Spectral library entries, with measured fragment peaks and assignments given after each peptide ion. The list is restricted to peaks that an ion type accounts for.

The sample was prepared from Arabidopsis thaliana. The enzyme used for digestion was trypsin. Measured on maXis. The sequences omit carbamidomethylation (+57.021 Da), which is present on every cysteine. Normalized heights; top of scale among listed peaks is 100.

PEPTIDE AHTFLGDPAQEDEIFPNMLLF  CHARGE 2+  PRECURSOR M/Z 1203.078
456.2262 12 PNML internal
570.3080 9 b5
637.3373 14 y5
734.3914 100 y6
742.3477 15 b7
881.4562 11 y7
994.5389 6 y8
1007.4500 9 b18++
1038.4974 18 b10
1063.9899 42 b19++
1120.5339 75 b20++
1524.7034 25 b14
1671.7598 90 b15
1882.8430 13 b17
Assignment confidence: 99%